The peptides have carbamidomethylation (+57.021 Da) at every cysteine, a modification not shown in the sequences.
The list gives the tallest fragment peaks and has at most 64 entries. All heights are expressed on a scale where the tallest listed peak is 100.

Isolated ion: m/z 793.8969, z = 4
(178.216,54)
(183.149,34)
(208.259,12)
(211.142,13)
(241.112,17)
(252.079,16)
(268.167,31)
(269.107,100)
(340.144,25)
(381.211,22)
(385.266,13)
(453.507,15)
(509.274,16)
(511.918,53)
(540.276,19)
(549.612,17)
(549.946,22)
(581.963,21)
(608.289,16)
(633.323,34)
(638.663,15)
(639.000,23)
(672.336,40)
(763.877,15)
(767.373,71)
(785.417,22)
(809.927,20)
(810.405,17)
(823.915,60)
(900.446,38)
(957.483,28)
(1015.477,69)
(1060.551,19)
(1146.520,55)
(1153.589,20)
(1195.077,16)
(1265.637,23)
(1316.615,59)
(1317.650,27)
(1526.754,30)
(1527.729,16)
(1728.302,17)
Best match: MHAAYIRPGGVHQDLPLGLMDDIYQFSK
ID confidence: confident, 99%
Alternatives: none
Modified residues: none
Formula: C143H218N38O40S2
Monoisotopic mass: 3171.5634 Da
Backbone bonds with an ion: 15 of 27
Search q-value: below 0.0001
Measured neutral mass: 3171.558 Da
Ion assignments:
241.112 → a2
268.167 → int. PLG
269.107 → b2
340.144 → b3
381.211 → y3
509.274 → y4
511.918 → b14^3
549.612 → b15^3
549.946 → b15^3 iso1
581.963 → b16^3
638.663 → b18^3
639.000 → b18^3 iso1
672.336 → y5
763.877 → y13^2
767.373 → b14^2
785.417 → y6
823.915 → b15^2
900.446 → y7
957.483 → b18^2
1015.477 → y8
1146.520 → y9
1153.589 → b11
1316.615 → y11
1526.754 → y13

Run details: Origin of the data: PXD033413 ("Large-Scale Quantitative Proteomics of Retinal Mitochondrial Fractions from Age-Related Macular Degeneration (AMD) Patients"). Sample source (organism): Homo sapiens. Sample details: material: retinal pigment epithelium, organelle-enriched fraction; clinical group: early AMD (Minnesota Grading System stage 2). Proteins were subjected to digestion with trypsin. Acquired on Orbitrap Fusion Lumos.